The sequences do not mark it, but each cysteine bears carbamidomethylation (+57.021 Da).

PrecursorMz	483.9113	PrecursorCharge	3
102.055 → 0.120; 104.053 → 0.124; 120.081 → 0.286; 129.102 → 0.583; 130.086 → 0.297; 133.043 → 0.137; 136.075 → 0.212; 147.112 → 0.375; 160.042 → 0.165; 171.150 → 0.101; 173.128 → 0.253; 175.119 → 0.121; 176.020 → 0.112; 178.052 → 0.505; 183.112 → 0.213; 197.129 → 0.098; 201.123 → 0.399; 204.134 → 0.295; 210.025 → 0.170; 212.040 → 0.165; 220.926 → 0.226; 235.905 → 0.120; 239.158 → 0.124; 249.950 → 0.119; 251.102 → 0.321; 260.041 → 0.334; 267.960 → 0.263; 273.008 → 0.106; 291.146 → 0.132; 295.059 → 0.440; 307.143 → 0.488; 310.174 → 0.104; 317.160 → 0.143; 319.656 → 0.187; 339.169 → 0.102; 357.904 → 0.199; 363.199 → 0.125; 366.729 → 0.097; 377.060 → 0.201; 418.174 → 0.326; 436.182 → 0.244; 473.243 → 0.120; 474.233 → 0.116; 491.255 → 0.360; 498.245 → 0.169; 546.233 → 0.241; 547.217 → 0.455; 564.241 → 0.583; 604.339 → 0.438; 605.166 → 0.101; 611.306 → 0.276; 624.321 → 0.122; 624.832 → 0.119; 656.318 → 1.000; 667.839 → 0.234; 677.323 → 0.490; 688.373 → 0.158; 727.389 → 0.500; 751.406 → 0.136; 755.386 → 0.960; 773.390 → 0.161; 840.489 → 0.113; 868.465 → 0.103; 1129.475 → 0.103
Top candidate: EVMRTGVIQECK
Confidence: 99%
Monoisotopic mass: 1448.7116 Da | Intensity explained: 47% | Bonds covered: 6 of 11 | Stretches of unproven order: E1-V2, M3-V7
What each peak is: y1 147.112, y2 307.143, y3 436.182, y4 564.241, y5 677.323, y5++ 339.169, y10++ 611.306, b7 773.390, y1-H2O 129.102, y1-NH3 130.086, y3-H2O 418.174, y4-H2O 546.233, y4-NH3 547.217, b4-H2O 498.245, b6-H2O 656.318, b7-H2O 755.386, b8-H2O 868.465, a1 102.055, a2 201.123, Imm-M 104.053, Imm-C(cam) 133.043

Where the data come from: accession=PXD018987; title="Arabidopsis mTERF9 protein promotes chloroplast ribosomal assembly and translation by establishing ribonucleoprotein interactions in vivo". Sample species: Arabidopsis thaliana. The protein sample was treated with trypsin for digestion. Mass spectrometer used: Q Exactive.